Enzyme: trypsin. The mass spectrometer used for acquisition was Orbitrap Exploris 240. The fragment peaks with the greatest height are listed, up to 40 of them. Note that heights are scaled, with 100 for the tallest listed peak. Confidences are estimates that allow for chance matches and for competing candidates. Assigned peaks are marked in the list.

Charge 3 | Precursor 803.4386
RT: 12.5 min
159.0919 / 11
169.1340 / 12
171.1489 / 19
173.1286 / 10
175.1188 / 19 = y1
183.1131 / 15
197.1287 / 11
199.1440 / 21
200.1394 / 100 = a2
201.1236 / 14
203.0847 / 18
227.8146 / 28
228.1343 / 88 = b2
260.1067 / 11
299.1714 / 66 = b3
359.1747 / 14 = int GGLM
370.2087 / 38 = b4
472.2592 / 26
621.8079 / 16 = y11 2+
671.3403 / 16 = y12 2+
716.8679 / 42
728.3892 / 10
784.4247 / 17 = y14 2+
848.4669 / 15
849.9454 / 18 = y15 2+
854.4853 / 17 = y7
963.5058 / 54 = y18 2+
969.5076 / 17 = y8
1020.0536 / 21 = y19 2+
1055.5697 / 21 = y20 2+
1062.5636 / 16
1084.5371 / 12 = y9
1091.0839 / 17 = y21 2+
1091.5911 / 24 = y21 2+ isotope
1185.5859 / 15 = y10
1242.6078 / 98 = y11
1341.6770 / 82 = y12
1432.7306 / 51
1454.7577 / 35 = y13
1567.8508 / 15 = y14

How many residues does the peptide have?
23 residues.

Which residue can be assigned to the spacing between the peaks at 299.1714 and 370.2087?
The spacing of 71.0373 matches alanine (A), whose residue mass is 71.0371.

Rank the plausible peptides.
  NLAALGGLMLIVGTDDTHKAIER - 0.99